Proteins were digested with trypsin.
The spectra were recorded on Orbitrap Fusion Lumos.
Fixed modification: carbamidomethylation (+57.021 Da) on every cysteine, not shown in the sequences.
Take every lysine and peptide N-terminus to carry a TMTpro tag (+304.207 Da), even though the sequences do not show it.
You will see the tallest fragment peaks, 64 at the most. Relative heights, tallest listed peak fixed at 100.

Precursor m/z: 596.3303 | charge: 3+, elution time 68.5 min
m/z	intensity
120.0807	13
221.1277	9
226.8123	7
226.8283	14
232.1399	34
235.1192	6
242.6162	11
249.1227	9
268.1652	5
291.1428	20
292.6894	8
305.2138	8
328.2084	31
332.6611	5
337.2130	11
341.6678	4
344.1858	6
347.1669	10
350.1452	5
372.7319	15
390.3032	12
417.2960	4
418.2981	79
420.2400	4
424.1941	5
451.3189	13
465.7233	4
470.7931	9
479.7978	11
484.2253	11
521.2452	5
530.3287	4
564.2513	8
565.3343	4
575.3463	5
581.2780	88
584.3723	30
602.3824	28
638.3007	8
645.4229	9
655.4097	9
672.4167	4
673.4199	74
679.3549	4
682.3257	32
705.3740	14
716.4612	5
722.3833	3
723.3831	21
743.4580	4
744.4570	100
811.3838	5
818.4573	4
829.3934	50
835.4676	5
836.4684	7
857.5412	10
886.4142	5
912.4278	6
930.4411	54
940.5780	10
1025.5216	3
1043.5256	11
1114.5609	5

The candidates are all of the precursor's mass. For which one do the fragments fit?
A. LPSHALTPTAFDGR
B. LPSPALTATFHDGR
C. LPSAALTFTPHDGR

Option C.

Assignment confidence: firm, 99%
Fragment matches:
120.08  imm(F)
221.13  int TF-CO
232.14  y2
235.12  int PH
242.62  y4^2+
249.12  int TF
291.14  y5^2+
305.21  intact tag
332.66  y6-H2O^2+
341.67  y6^2+
347.17  y3
350.15  int PHD
390.30  a1
418.30  b1
465.72  y8^2+
484.23  y4
564.25  y5-NH3
581.28  y5
584.37  b3-H2O
602.38  b3
645.42  a4
655.41  b4-H2O
673.42  b4
682.33  y6
716.46  a5
744.46  b5
811.38  y7-H2O
829.39  y7
857.54  b6
912.43  y8-H2O
930.44  y8
940.58  b7-H2O
1025.52  y9-H2O
1043.53  y9
1114.56  y10